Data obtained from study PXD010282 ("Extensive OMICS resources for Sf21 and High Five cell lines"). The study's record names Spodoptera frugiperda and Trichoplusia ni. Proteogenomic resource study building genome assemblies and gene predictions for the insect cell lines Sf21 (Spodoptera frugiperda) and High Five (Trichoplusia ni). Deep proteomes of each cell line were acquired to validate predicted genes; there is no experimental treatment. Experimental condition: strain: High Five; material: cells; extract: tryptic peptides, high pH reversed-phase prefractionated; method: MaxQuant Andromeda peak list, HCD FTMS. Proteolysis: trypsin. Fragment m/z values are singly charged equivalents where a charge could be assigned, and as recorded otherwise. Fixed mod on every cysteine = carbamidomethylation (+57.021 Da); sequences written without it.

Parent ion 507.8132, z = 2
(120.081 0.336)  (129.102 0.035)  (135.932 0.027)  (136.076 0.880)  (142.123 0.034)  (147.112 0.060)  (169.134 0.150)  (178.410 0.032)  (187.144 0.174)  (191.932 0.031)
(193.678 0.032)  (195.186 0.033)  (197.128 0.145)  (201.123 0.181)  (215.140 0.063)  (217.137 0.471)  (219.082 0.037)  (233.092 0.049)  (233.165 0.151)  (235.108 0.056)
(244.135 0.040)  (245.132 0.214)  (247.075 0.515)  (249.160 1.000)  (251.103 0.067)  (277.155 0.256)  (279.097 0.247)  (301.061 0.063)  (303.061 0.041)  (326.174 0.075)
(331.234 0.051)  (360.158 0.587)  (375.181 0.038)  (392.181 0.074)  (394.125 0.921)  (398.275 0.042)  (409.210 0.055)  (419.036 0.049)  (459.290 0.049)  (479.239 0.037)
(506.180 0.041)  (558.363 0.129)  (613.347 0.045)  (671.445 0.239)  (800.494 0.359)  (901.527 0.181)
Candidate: LTELVQLAK
Conf.: secure, 99%
Modified residues: none
Precursor neutral mass: 1013.612 Da
Peak assignments:
y1-H2O	129.102
y1	147.112
a2	187.144
b2-H2O	197.128
y2-NH3	201.123
b2	215.140
b3-H2O	326.174
y3	331.234
y4	459.290
y5	558.363
y6	671.445
y7	800.494
y8	901.527